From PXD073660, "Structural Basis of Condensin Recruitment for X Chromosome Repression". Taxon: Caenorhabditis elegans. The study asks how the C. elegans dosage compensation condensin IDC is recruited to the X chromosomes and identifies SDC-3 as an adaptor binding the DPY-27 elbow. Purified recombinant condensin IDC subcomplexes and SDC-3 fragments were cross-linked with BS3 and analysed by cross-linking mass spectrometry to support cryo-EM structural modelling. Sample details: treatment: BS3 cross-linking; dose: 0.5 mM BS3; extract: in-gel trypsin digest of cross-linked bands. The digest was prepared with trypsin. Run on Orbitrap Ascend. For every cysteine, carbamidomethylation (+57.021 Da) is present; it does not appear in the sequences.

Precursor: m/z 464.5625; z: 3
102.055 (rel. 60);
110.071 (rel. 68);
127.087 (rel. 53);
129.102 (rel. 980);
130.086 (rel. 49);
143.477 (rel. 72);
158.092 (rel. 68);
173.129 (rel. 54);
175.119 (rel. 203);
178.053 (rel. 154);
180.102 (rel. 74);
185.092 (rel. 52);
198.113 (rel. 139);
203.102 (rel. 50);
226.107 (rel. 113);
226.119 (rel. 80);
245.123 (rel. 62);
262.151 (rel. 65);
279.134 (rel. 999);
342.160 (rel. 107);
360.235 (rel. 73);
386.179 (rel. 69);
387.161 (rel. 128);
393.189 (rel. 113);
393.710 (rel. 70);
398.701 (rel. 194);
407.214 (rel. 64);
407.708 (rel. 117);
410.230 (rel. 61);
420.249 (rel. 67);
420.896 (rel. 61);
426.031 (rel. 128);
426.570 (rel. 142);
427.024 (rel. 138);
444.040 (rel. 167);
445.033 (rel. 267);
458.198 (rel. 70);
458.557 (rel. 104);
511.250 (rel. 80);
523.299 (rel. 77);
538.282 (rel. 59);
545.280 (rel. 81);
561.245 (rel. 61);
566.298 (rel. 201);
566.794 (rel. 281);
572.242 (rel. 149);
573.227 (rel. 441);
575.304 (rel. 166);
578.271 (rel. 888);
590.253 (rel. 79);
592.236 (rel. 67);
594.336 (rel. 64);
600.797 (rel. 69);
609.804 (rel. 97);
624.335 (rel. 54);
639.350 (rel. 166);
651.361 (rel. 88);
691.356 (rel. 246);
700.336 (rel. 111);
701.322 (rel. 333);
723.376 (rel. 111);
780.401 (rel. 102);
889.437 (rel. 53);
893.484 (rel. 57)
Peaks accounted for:
y_1 +R	175.119
y_2 +S	262.151
y_3 +M	393.189
y_5 +NA	578.271
y_6 +I	691.356
y_7++ +K	410.230
b_3 +RN(deam)D	387.161
b_4 +A	458.198
b_5 +D	573.227
b_6 +K	701.322
b_7++ +I	407.708
y_1-NH3	158.092
y_2-NH3	245.123
y_5-NH3	561.245
b_6-H2O++	342.160
b_7-H2O++	398.701
precursor-H2O+++	458.557
Shortlist:
  RN(deam)DADKINAMSR | 0.90
PTMs: deamidation on N2; Molecular formula: C54H94N20O21S; Precursor mass error: +2.4 ppm; Protein: Condensin complex subunit capg-1 (capg-1, G5EFJ4); Organism: Caenorhabditis elegans; Precursor neutral mass: 1390.666 Da; Stretches of unproven order: R1-D3, N8-A9